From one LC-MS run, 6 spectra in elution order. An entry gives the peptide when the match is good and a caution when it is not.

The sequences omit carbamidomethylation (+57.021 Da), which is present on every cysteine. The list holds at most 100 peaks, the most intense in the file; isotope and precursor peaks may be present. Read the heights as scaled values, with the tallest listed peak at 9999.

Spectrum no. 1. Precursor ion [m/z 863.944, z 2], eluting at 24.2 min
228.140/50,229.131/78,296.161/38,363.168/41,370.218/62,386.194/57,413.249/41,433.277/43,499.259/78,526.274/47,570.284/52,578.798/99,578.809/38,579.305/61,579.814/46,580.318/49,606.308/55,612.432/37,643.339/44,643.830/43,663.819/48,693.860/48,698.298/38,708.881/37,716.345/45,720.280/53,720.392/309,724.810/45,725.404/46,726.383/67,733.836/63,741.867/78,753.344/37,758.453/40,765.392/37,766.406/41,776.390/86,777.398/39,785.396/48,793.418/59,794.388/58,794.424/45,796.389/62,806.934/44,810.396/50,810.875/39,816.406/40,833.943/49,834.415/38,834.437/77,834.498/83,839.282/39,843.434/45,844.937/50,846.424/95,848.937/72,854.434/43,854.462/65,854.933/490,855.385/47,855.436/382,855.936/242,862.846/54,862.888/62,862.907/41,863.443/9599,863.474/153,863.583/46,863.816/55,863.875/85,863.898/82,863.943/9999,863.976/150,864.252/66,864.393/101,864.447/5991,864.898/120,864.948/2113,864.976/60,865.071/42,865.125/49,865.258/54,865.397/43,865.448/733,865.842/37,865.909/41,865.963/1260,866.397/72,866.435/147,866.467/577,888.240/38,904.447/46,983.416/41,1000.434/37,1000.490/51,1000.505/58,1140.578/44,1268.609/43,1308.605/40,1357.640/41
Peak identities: y6 816.406 | y8 +PS 1000.490 | y9++ +R 578.798 | b5 570.284 | b6 +R 726.383 | b13++ 776.390 | y4-NH3 499.259 | y10-NH3 1268.609 | p-H2O++ 854.434 | p-NH3++ 854.933 | p++ 863.443 | p-NH3++ M+1 855.436 | p-NH3++ M+2 855.936
Interpretation: NLNVERPSYHNLNR at M+1
Conf.: less likely
Not ruled out: n/a

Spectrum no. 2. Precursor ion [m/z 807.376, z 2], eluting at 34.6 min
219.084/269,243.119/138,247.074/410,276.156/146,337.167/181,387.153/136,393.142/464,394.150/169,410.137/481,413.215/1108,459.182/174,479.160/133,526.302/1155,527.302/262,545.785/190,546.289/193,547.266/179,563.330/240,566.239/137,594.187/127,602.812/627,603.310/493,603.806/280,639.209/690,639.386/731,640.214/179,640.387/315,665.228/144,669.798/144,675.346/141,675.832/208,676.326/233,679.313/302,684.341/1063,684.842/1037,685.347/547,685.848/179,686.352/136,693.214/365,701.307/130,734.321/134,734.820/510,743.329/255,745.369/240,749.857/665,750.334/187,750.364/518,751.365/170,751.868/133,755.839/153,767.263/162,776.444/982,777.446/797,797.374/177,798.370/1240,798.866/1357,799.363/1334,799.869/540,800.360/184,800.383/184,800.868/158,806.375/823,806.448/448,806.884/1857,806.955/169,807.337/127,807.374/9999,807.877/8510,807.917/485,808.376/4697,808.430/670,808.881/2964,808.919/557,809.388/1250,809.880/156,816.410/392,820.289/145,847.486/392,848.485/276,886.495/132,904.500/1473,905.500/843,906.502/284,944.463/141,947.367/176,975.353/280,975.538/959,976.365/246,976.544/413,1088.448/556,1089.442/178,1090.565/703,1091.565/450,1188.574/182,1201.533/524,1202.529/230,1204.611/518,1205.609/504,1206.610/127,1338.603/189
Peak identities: -
Interpretation: unassigned

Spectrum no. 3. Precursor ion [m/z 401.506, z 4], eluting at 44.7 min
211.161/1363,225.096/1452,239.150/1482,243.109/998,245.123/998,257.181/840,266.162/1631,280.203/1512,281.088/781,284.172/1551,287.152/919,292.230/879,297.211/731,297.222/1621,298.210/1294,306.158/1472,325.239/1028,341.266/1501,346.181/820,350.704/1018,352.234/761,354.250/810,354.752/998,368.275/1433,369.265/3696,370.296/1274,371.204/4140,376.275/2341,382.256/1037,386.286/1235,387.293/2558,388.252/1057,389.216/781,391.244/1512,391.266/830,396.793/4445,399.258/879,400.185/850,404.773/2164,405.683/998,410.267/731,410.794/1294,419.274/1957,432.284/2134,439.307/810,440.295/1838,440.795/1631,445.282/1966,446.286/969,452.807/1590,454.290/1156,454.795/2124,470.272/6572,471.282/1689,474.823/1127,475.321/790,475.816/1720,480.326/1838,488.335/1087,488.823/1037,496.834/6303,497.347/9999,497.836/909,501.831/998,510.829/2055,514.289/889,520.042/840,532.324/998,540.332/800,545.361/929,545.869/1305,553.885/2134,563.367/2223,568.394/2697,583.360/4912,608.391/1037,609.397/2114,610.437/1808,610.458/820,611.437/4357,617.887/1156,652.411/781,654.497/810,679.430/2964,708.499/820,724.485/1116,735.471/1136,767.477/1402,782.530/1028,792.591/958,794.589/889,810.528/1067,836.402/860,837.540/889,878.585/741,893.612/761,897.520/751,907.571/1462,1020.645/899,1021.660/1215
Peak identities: y2 +HK 284.172 | y3 +S 371.204 | y4 +V 470.272 | y5 +L 583.360 | y7 +AL 767.477 | y11++ 617.887 | y12+++ +V 445.282 | b3 +R[Methyl]VV 369.265 | b4 +K 497.347 | b6++ +PL 354.250 | b8 +EA 907.571 | b8++ 454.290 | b9 +L 1020.645 | b9++ 510.829 | y2-H2O 266.162 | b3-NH3 352.234 | b4-NH3 480.326 | b9-H2O++ 501.831 | b11-NH3++ 608.391 | a3 341.266 | internal-ALL 298.210
Interpretation: R[Methyl]VVKPLEALLVSHK
Conf.: more likely than not
Not ruled out: n/a

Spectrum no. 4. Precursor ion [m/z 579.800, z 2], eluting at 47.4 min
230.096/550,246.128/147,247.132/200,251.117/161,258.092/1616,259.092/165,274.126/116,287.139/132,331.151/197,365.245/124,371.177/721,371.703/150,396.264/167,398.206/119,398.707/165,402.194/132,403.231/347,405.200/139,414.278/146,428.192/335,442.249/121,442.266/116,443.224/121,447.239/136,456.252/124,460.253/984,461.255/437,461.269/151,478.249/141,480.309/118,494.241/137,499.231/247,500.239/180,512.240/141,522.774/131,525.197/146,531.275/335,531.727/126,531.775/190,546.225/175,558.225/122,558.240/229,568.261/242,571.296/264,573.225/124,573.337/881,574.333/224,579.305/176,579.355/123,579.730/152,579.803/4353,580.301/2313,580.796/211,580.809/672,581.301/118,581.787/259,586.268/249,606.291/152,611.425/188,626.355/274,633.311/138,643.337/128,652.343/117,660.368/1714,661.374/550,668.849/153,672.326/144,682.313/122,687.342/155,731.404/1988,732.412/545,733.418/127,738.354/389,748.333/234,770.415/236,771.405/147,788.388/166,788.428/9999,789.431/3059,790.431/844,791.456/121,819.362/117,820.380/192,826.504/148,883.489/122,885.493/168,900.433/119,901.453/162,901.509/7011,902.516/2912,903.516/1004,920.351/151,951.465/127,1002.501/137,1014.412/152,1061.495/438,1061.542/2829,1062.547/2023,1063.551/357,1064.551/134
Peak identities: y3 +VER 403.231 | y4 +G 460.253 | y5 +I 573.337 | y6 +S 660.368 | y7 +A 731.404 | y8 +G 788.428 | y9 +I 901.509 | y10 +C 1061.542 | y10++ 531.275 | b2 +PC 258.092 | b3 +I 371.177 | b4 +G 428.192 | b5 +A 499.231 | b6 +S 586.268 | y2-NH3 287.139 | y4-NH3 443.224 | y6-NH3 643.337 | y8-H2O 770.415 | y8-NH3 771.405 | b6-H2O 568.261 | b8-H2O 738.354 | a2 230.096 | p-NH3++ 571.296 | p++ 579.803 | y4 M+1 461.255 | y10++ M+1 531.775 | p++ M+1 580.301 | y6 M+1 661.374 | y7 M+1 732.412 | y7 M+2 733.418 | y8 M+1 789.431 | y8 M+2 790.431 | y9 M+1 902.516 | y9 M+2 903.516 | y10 M+1 1062.547 | y10 M+2 1063.551 | y10 M+3 1064.551
Interpretation: PCIGASIGVER
Conf.: almost certain
Not ruled out: n/a
Backbone bonds with an ion: 8 of 10
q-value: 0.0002
Termini: one end was not made by the enzyme

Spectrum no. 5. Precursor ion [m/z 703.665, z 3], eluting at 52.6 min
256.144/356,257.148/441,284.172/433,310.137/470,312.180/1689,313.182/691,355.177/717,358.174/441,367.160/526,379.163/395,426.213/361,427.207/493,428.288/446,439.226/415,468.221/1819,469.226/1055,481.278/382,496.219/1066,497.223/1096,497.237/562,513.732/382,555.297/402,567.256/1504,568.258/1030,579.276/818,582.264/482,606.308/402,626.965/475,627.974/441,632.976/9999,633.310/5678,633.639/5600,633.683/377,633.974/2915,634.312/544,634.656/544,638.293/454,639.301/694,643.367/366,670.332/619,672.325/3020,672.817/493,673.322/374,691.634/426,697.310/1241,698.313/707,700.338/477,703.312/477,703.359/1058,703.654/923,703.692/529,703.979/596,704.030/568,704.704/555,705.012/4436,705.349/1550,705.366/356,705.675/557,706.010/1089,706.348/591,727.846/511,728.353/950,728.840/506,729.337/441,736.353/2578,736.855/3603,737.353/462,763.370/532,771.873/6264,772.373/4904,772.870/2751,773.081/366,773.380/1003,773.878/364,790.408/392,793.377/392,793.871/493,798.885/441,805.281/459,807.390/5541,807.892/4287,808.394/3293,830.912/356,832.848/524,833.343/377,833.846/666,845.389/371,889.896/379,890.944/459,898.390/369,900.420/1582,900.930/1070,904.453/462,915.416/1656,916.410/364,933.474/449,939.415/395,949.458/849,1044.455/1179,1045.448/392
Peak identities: y2 +HR 312.180 | y3 +D 427.207 | y4 +K 555.297 | y5 +D 670.332 | y7 +NM 915.416 | y12++ 736.353 | y13++ +A 771.873 | y14++ +A 807.390 | y15++ +W 900.420 | y16+++ +P 632.976 | b3 +[Glu->pyro-Glu]-ETP 310.137 | b4 +W 496.219 | b5 +A 567.256 | b6 +A 638.293 | y7-NH3 898.390 | y8-NH3++ 513.732 | y12-NH3++ 727.846 | y13-NH3++ 763.370 | y14-NH3++ 798.885 | internal-PWA 355.177 | internal-PWAA 426.213 | y2 M+1 313.182 | b5 M+1 568.258 | y16+++ M+1 633.310 | y16+++ M+2 633.639 | y16+++ M+3 633.974 | y12++ M+1 736.855 | y12++ M+2 737.353 | y13++ M+1 772.373 | y13++ M+2 772.870 | y14++ M+1 807.892 | y14++ M+2 808.394 | y15++ M+1 900.930
Interpretation: [Glu->pyro-Glu]-ETPWAAESVIQNMDKDHR
Conf.: more likely than not
Not ruled out: n/a

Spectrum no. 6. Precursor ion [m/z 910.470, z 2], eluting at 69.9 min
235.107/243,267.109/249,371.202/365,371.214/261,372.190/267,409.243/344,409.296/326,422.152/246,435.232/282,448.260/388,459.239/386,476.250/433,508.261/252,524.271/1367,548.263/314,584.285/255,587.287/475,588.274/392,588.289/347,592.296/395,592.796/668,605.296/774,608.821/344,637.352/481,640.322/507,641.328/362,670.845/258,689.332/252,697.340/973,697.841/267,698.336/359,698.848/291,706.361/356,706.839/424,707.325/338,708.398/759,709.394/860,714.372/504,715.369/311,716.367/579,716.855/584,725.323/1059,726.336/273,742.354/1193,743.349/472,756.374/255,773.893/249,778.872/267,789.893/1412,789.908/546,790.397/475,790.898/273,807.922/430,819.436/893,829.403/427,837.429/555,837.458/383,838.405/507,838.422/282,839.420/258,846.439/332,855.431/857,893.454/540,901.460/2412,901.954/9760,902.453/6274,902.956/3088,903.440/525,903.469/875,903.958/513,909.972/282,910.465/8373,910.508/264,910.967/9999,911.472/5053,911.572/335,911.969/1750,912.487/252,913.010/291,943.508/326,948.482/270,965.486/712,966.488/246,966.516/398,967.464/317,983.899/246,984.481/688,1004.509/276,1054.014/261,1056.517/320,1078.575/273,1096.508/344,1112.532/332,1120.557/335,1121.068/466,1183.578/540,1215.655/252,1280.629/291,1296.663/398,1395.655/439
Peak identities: -
Interpretation: unknown

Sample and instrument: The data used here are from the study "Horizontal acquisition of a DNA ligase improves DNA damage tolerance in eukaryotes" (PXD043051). Source species: Adineta vaga. Recorded for this sample: material: whole animal soluble protein extract. Protease: trypsin. Instrument = timsTOF Pro.